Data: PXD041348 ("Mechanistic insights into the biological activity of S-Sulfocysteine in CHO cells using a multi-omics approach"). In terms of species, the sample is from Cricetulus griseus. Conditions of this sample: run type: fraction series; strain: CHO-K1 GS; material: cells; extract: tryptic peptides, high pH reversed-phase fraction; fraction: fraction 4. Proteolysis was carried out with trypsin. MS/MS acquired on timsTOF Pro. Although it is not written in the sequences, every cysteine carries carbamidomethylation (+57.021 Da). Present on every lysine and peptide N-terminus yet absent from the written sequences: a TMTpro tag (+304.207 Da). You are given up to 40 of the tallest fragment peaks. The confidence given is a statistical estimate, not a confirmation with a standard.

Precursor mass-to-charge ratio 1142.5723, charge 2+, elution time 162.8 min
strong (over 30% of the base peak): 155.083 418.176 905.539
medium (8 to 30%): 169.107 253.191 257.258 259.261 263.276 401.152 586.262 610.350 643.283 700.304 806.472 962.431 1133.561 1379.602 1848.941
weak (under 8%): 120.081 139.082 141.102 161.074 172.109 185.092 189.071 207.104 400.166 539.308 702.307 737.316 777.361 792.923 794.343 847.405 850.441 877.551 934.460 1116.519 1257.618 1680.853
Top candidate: FSAPVVPSSFNFGGPAPGMN, probability 90%
Mods: only the fixed ones
Calculated mass: 2283.1319 Da
Mass error: -0.8 ppm
Bonds covered: 8 of 19
Fragment assignments: 120.08: immonium F, 185.09: internal-PS, 400.17: y4-H2O, 401.15: y4-NH3, 418.18: y4, 539.31: b2, 586.26: y6, 610.35: b3, 643.28: y7, 700.30: y8, 806.47: b5, 905.54: b6, 1133.56: precursor-H2O 2+, 1379.60: y14, 1680.85: b14-H2O, 1848.94: b16-H2O